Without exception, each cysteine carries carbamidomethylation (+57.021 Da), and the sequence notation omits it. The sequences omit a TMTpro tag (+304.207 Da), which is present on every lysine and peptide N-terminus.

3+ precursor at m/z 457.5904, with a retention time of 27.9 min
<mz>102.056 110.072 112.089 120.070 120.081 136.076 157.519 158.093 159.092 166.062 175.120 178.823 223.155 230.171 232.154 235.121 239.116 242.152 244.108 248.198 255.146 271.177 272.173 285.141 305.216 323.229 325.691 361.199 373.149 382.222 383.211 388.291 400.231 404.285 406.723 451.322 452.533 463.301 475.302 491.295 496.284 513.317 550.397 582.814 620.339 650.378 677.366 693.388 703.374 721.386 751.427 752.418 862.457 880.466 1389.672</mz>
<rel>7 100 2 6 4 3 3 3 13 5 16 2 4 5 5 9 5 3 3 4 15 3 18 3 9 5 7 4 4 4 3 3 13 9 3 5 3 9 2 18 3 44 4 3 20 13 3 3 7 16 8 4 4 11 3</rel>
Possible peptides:
1. WETHLQPR (0.99)
Mods: only the fixed ones | Monoisotopic mass: 1369.7427 Da | Explained intensity: 76% | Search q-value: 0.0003 | Source protein: Glycerophosphocholine phosphodiesterase GPCPD1 (Gpcpd1, Q8C0L9) | Species: Mus musculus | Stretches of unproven order: none
Marked peaks: [(175.120, "y1"), (272.173, "y2"), (400.231, "y3"), (513.317, "y4"), (650.378, "y5"), (325.691, "y5++"), (751.427, "y6"), (880.466, "y7"), (491.295, "b1"), (620.339, "b2"), (721.386, "b3"), (158.093, "y1-NH3"), (255.146, "y2-NH3"), (382.222, "y3-H2O"), (496.284, "y4-NH3"), (862.457, "y7-H2O"), (703.374, "b3-H2O"), (463.301, "a1"), (693.388, "a3"), (239.116, "TH internal"), (242.152, "LQ internal"), (102.056, "imm(E)"), (110.072, "imm(H)"), (112.089, "imm(R-NH3)"), (159.092, "imm(W)"), (305.216, "tag ion")]

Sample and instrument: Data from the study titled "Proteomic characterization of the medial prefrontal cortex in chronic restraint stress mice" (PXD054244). The sample was sourced from Mus musculus. Conditions of this sample: material: medial prefrontal cortex. Peptides were generated by digestion with trypsin. Instrument of acquisition: Orbitrap Fusion Lumos.